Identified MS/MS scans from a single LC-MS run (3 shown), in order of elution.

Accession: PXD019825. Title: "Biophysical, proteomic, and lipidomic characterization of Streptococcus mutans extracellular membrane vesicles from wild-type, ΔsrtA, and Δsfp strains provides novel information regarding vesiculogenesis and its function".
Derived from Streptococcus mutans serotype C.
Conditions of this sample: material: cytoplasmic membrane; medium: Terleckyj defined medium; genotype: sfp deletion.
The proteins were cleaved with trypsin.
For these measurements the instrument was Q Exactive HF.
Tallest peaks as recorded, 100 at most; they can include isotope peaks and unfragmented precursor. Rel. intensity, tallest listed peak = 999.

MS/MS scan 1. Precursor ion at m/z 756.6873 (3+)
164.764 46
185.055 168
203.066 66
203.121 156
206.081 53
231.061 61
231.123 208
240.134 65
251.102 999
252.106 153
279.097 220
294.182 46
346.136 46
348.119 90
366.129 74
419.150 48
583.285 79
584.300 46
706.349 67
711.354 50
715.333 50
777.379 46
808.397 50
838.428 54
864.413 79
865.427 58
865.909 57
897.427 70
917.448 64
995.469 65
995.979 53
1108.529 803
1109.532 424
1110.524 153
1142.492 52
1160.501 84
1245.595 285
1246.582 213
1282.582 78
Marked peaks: 583.285 (y4) | 711.354 (y5 +Q) | 897.427 (y6 +W) | 1108.529 (y8 +PN) | 1245.595 (y9 +H) | 808.397 (y12^2+ +IEK) | 865.909 (y13^2+ +D) | 995.469 (y16^2+ +SAT) | 279.097 (b2 +DY) | 366.129 (b3 +S) | 1160.501 (b10) | 348.119 (b3-H2O) | 419.150 (b4-H2O) | 1142.492 (b10-H2O) | 251.102 (a2) | 252.106 (a2 13C) | 995.979 (y16^2+ 13C) | 1109.532 (y8 13C)
Shortlist:
  DYSATDIEKHPNWQFFNR (strong, 90%)
PTMs: none
Monoisotopic mass: 2267.0396 Da
Intensity explained: 67%
Bonds covered: 9 of 17
Protein: YfhO family protein (IGS65_007125, A0AAX1K1T0)
Position in protein: 653-670
Species: Streptococcus mutans

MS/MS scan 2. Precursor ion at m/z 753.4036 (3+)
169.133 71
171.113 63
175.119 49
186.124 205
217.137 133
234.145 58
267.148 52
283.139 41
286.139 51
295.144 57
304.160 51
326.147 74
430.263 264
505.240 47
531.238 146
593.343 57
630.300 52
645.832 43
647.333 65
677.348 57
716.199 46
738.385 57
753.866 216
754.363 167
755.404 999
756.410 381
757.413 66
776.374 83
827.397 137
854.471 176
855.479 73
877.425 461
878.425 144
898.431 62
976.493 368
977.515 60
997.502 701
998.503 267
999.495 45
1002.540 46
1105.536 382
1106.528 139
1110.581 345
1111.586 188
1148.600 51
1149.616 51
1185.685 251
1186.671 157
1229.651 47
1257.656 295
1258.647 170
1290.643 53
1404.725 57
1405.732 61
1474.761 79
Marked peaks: 234.145 (y2 +SK) | 430.263 (y4 +PV) | 755.404 (y7 +PNN) | 854.471 (y8 +V) | 1148.600 (y10 +FF) | 171.113 (b2 +VA) | 997.502 (b10) | 1110.581 (b11 +I) | 1257.656 (b12 +F) | 1404.725 (b13 +F) | 738.385 (y7-NH3) | 267.148 (int. FF-CO) | 295.144 (int. FF) | 326.147 (int. PNN) | 756.410 (y7 13C) | 757.413 (y7 13C2) | 855.479 (y8 13C) | 998.503 (b10 13C) | 1111.586 (b11 13C) | 1405.732 (b13 13C)
Shortlist:
  VAAADRINADIFFVPNNPVSK (strong, 90%)
PTMs: none
Monoisotopic mass: 2257.1855 Da
Intensity explained: 50%
Bonds covered: 8 of 20
Protein: PDZ domain-containing protein (IGS65_005330, A0AAX1K0X9)
Position in protein: 281-301
Species: Streptococcus mutans

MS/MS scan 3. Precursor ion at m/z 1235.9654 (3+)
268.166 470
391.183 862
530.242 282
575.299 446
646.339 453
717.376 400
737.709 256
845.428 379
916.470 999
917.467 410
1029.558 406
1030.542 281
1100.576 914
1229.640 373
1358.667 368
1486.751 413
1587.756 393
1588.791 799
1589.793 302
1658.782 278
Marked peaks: 391.183 (y3 +DEK) | 575.299 (y5 +AI) | 646.339 (y6 +A) | 717.376 (y7 +A) | 845.428 (y8 +Q) | 916.470 (y9 +A) | 1029.558 (y10 +L) | 1100.576 (y11 +A) | 1229.640 (y12 +E) | 1358.667 (y13 +E) | 1486.751 (y14 +Q) | 1587.756 (y15 +T) | 1588.791 (y29^2+) | 530.242 (b5) | 1658.782 (b15) | 268.166 (b3-H2O) | 917.467 (y9 13C)
Shortlist:
  ATLEDIKEREETVGSFITVTQEEALAQAAAIDEK (strong, 90%)
PTMs: none
Monoisotopic mass: 3704.8632 Da
Intensity explained: 91%
Bonds covered: 14 of 33
Protein: Glutamyl-tRNA(Gln) amidotransferase subunit A (gatA, Q8DSG5)
Position in protein: 28-61
Species: Streptococcus mutans